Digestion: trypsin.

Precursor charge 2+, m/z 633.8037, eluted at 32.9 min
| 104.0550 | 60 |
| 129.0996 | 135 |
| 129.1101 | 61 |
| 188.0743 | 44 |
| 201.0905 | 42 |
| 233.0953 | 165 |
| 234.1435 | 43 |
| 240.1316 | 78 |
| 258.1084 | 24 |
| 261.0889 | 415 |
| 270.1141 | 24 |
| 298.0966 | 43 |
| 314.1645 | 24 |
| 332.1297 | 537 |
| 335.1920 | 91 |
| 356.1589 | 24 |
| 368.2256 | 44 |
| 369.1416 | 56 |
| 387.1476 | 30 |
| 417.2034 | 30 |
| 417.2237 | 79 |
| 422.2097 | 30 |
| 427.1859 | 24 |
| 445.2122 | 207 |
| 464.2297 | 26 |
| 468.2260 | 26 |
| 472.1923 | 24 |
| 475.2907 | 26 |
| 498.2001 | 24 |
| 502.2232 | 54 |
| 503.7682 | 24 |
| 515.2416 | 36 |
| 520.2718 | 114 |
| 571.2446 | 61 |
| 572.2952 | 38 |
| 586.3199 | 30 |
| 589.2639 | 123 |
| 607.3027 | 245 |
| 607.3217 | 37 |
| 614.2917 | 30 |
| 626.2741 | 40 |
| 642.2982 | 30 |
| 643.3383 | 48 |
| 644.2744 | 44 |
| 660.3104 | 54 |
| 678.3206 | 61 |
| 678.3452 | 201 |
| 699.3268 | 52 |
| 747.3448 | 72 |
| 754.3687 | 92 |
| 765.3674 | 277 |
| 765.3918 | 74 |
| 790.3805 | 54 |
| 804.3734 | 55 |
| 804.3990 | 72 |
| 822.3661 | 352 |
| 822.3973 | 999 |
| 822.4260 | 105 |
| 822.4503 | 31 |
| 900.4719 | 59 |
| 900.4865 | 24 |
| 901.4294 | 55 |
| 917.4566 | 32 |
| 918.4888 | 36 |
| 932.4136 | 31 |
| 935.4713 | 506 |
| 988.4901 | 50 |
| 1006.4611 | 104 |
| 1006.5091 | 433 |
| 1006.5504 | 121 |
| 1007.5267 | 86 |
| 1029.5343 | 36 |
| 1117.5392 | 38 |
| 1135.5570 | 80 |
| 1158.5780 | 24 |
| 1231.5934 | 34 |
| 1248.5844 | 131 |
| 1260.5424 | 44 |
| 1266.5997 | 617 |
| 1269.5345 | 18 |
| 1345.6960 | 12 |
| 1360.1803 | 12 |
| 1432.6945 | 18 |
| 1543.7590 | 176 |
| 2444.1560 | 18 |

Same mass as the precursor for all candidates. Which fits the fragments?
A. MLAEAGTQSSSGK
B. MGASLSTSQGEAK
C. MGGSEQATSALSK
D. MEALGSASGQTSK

Option D, MEALGSASGQTSK. Matching b and y ions: 3 for A, 1 for B, 2 for C and 19 for D.

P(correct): 99%
Labelled peaks: 104.0550 = Imm-M, 233.0953 = a2, 234.1435 = y2, 261.0889 = b2, 332.1297 = b3, 335.1920 = y3, 445.2122 = b4, 502.2232 = b5, 503.7682 = y11^2, 520.2718 = y5, 571.2446 = b6-H2O, 589.2639 = b6, 607.3027 = y6, 642.2982 = b7-H2O, 660.3104 = b7, 678.3452 = y7, 747.3448 = b8, 765.3674 = y8, 804.3734 = y9-H2O, 822.3973 = y9, 917.4566 = y10-H2O, 932.4136 = b10, 935.4713 = y10, 988.4901 = y11-H2O, 1006.5091 = y11, 1117.5392 = y12-H2O, 1135.5570 = y12, 1266.5997 = prec